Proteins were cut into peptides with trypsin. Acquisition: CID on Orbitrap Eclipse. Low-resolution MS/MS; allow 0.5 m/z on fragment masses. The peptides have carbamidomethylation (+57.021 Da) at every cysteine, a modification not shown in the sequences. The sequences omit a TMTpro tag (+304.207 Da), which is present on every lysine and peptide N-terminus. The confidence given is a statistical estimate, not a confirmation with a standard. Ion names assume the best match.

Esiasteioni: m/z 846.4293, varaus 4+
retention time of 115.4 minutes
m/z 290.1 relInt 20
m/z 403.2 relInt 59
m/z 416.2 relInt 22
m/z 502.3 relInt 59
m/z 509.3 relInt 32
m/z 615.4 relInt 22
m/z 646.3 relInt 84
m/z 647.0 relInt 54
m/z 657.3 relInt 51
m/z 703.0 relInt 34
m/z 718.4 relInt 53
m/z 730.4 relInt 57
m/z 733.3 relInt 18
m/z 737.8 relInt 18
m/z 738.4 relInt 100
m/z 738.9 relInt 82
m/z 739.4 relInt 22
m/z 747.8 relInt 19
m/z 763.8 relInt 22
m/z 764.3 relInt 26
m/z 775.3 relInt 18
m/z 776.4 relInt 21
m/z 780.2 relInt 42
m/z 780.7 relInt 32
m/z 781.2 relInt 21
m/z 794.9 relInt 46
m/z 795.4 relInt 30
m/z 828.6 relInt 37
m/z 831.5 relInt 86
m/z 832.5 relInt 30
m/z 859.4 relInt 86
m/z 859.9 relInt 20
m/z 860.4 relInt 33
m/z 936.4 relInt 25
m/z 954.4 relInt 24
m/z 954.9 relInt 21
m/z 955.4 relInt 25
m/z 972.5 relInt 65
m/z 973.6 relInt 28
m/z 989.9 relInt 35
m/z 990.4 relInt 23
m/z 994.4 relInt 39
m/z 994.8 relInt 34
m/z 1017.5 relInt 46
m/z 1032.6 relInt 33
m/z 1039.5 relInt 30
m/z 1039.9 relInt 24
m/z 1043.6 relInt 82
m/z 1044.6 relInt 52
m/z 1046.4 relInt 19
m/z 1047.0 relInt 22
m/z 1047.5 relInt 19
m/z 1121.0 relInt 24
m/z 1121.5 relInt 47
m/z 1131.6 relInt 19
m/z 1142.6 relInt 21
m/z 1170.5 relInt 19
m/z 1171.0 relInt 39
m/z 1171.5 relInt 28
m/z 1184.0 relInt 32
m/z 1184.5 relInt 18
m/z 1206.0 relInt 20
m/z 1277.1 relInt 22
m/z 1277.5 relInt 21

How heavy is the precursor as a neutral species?
3381.688 Da, which is the difference m/z − 1.00728 multiplied by 4.

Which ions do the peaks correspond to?
290.1 is y2 +DR | 403.2 is y3 +I | 502.3 is y4 +V | 615.4 is y5 +I | 730.4 is y6 +D | 859.4 is y7 +E | 972.5 is y8 +I | 1043.6 is y9 +A | 1142.6 is y10 +V | 954.4 is y16 2+ | 989.9 is y17 2+ +A | 1047.0 is y18 2+ +L | 1184.0 is y20 2+ +NC | 1277.1 is y21 2+ +W | 718.4 is b4 | 831.5 is b5 +L | 416.2 is b5 2+ | 1017.5 is b6 +W | 1131.6 is b7 +N | 1039.5 is b15 2+ | 1121.5 is b16 2+ +Y | 1171.0 is b17 2+ +V | 1206.0 is b18 2+ +A | 832.5 is b5 13C | 973.6 is y8 13C | 1044.6 is y9 13C

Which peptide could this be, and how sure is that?
* GDQILWNCLALECEAYVAIEDIVIDR, probability 0.99

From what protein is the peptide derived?
Uncharacterized protein (KY5_6404c, A0A291QIL1), residues 62 to 87.

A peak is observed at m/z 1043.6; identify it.
Peak at m/z 1043.6, assigned y9: the last 9 residues (AIEDIVIDR), charge 1+.